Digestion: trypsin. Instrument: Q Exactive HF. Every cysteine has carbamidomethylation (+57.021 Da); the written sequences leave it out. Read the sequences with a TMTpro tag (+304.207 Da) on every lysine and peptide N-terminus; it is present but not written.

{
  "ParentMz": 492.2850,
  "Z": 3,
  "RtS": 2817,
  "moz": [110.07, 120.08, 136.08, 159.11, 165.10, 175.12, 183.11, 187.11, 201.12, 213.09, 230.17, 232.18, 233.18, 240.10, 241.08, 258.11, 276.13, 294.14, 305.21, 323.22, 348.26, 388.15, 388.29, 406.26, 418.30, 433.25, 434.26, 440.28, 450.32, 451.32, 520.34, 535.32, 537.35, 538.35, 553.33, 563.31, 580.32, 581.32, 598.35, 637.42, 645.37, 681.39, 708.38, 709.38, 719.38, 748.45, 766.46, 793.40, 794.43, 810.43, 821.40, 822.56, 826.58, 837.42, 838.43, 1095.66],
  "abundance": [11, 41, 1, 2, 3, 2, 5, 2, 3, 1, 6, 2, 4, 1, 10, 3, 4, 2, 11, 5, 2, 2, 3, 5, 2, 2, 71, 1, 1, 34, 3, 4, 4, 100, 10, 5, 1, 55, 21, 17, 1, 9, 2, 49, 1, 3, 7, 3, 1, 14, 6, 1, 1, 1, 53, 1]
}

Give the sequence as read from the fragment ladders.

Precursor (3+) at m/z 492.2850: neutral mass 1473.833 Da.

y series read C-terminus first; origin at water plus a proton (19.018):
y1 451.32: +432.30 = K(+304.21)
y2 538.35: +87.03 = S
y3 637.42: +99.07 = V
y4 766.46: +129.04 = E
Interval from the last y ion to the full peptide (MH+): 708.38 = a gap of unknown composition

b series, read from the N-terminus, starting from a proton (1.007):
b1 434.26: +433.25 = E with the terminal +304.21
b2 581.32: +147.06 = F
b3 709.38: +128.06 = Q
b4 838.43: +129.05 = E
From the last b ion up to MH+ less water: 618.40 = a gap that fits K(+304.21) + W (order open)

Peptide match EFQEVSK; calc. mass 1473.832 Da.

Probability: 99%
Interpreted peaks:
mz,ion
451.32,y1 +K
538.35,y2 +S
637.42,y3 +V
766.46,y4 +E
434.26,b1 +E
581.32,b2 +F
709.38,b3 +Q
838.43,b4 +E
520.34,y2-H2O
748.45,y4-H2O
563.31,b2-H2O
821.40,b4-NH3
406.26,a1
553.33,a2
681.39,a3
810.43,a4
159.11,internal VS-CO
187.11,internal VS
240.10,internal QE-H2O
258.11,internal QE
276.13,internal FQ
120.08,F immonium
305.21,cleaved tag